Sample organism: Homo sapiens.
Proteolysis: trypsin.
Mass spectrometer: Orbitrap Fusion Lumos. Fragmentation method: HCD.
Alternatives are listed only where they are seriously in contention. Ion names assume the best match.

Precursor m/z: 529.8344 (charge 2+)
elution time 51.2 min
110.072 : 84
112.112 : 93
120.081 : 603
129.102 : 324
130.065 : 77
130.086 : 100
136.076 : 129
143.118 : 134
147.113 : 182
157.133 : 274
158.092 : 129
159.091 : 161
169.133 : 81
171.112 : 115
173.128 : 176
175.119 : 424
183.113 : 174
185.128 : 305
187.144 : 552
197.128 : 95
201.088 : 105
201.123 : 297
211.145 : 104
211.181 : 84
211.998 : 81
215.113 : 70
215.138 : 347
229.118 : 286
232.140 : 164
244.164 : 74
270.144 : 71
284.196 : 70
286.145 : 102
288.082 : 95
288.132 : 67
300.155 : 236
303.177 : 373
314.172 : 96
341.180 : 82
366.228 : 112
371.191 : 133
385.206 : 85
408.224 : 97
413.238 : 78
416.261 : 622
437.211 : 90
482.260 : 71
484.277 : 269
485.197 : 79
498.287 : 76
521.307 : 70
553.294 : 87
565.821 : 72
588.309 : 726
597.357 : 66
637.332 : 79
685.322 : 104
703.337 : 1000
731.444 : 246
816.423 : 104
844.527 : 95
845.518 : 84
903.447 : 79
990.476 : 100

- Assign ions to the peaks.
  147.113 = y1, 408.224 = y3, 521.307 = y4, 731.444 = y6, 366.228 = y6^2, 844.527 = y7, 215.138 = b2, 129.102 = y1-H2O, 130.086 = y1-NH3, 197.128 = b2-H2O, 187.144 = a2, 120.081 = imm(F)

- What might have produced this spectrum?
  TILPLINFK - 98%

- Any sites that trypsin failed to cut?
  None.

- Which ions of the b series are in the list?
  b2.

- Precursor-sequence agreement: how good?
  From the calculated m/z, 529.8341, an error of +0.6 ppm follows.